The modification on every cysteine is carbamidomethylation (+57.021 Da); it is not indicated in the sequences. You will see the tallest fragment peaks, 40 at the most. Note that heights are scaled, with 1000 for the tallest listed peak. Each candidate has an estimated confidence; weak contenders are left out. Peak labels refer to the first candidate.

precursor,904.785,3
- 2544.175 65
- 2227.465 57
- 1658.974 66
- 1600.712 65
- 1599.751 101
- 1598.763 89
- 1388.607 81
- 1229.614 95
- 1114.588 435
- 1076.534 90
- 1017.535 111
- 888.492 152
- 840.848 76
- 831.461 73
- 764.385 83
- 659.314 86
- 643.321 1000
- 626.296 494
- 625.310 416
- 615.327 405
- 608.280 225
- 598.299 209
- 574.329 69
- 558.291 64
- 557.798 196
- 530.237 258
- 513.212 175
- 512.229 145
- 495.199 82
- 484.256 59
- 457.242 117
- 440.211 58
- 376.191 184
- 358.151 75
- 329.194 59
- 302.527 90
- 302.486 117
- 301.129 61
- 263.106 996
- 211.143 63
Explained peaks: 211.14 b2+ | 557.80 y11++ | 574.33 y5+ | 764.39 b7+ | 831.46 y8+ | 888.49 y9+ | 1017.54 y10+ | 1076.53 b10+ | 1114.59 y11+ | 1229.61 y12+ | 1598.76 b14+
Best candidate: PLTSLDHPQSPFYDPEGGSITQVAR
Confidence in the match: 90%
Modifications: none | Formula: C120H182N32O40 | Share of listed intensity explained: 20% | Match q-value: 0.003 | Protein match: Spondin-1 (SPON1, Q9HCB6) | Position in protein: 378-402 | Organism: Homo sapiens | Order taken from the database: P1-L2, T3-H7, P8-S10, P11-Y13, G18-I20, T21-R25

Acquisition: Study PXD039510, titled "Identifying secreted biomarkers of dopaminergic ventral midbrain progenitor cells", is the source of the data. The sample was prepared from Homo sapiens. The sample: method: label-free LC-MS/MS, Q Exactive HF-X. Digestion was done with trypsin. The fragments were produced by HCD.